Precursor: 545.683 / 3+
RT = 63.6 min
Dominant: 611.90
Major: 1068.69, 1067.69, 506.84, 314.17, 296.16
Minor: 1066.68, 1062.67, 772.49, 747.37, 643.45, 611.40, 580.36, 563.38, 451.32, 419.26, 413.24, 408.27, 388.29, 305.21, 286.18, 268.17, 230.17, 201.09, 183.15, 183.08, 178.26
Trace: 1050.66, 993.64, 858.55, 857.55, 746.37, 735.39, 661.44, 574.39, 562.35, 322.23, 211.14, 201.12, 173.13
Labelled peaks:
y1 +K(tmtpro)	451.32
y2 +E	580.36
y3^2 +K(tmtpro)	506.84
y4^2 +L	563.38
y5^2 +P	611.90
y6^2 +V	661.44
b2 +(ac)-AS	201.09
b3 +L	314.17
b4 +V	413.24
y2-18	562.35
b2-18	183.08
b3-18	296.16
a3	286.18
internal SL-28	173.13
internal PL-28	183.15
internal SL	201.12
internal PL	211.14
internal PLK(tmtpro)	643.45
internal PLK(tmtpro)E	772.49
intact tag	305.21
Leading candidate: (ac)-ASLVPLK(tmtpro)EK(tmtpro)
Probability: 0.99
Formula: C63[13C]14H133N13[15N]4O20
Calculated mass: 1634.0264 Da
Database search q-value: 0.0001
Protein match: ATP synthase F(0) complex subunit f, mitochondrial (Atp5mf, P56135)
Location: 2-10
Organism: Mus musculus
Precursor neutral mass: 1634.027 Da
Order taken from the database: A1-S2

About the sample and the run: The biological material was derived from Mus musculus. Conditions of this sample: material: heart. Digestion protease: trypsin. MS/MS on Orbitrap Fusion Lumos, fragmentation by HCD.